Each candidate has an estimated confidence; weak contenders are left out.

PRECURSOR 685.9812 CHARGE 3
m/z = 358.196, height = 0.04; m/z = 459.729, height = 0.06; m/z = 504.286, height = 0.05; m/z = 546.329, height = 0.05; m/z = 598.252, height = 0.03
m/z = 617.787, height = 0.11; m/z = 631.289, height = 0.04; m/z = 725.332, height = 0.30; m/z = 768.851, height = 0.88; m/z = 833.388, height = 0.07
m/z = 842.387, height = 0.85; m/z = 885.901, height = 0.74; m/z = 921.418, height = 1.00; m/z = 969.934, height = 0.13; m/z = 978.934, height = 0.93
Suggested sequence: VDASFSSQSNDREESELR
Confidence in the match: 99%
Other contenders: none in contention
Calculated monoisotopic mass: 2054.9141 Da | Precursor mass error: +3.7 ppm | Bond coverage: 9 of 17 | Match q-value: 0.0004 | Precursor neutral mass: 2054.922 Da | Order not fixed by the main ion series: S7-Q8, S9-D11, R12-E14, S15-R18
Assignments: y16 2+ (921.418) | y17 2+ (978.934) | y13 2+ (768.851) | y14 2+ (842.387) | y15 2+ (885.901) | y12 2+ (725.332) | y17-H2O 2+ (969.934) | y10 2+ (617.787) | y14-H2O 2+ (833.388) | y7 2+ (459.729) | y4 (504.286)

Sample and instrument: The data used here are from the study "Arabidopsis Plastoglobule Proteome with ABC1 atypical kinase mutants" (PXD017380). organism=Arabidopsis thaliana. Thylakoids pelleted from leaf homogenate; plastoglobules released by sonication and floated on sucrose, lyophilized; SDS-PAGE, lanes cut into 7 or 9 slices, in-gel trypsin digestion; label-free nano-LC-MS/MS on Q Exactive. The sample: strain: Col-0; time: 2.5 weeks growth; medium: soil, 16 hour photoperiod. enzyme=trypsin. Instrument of acquisition: Q Exactive.